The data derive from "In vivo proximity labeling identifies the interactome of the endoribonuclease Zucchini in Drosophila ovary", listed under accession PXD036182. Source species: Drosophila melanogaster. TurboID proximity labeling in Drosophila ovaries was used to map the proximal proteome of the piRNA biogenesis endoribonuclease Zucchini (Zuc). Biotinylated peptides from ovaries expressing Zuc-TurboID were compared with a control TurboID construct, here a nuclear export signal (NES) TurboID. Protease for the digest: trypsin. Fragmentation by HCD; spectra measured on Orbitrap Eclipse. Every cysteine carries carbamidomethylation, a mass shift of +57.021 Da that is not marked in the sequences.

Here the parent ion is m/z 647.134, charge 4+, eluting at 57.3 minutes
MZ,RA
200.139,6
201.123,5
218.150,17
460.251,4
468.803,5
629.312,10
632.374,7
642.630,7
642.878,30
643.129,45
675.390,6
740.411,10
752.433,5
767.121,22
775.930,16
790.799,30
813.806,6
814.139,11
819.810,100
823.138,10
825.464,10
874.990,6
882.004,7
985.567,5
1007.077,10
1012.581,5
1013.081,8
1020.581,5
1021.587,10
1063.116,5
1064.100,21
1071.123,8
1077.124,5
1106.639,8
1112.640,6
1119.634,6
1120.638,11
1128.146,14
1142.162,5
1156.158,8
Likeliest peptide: KSAPARIVIVASELYRLSSVNLAK [high, 99%]
Mods: none; Formula: C116H201N33O33; Calculated mass: 2584.5065 Da; Explained intensity: 76%; Bond coverage: 13 of 23; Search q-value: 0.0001; Neutral mass: 2584.507 Da; Order not fixed by the main ion series: P4-V8, S12-E13, L14-S19
Matched peaks: 218.150 (y2) | 632.374 (y11++) | 740.411 (y13++) | 775.930 (y14++) | 825.464 (y15++) | 882.004 (y16++) | 767.121 (y21+++) | 790.799 (y22+++) | 819.810 (y23+++) | 468.803 (b9++) | 1021.587 (b19++) | 1071.123 (b20++) | 1128.146 (b21++) | 752.433 (b21+++) | 813.806 (b23+++) | 200.139 (y2-H2O) | 201.123 (y2-NH3) | 1012.581 (b19-H2O++) | 1013.081 (b19-NH3++) | 1119.634 (b21-NH3++) | 642.630 (precursor-H2O++++) | 642.878 (precursor-NH3++++) | 643.129 (precursor-NH3++++ iso1) | 814.139 (b23+++ iso1)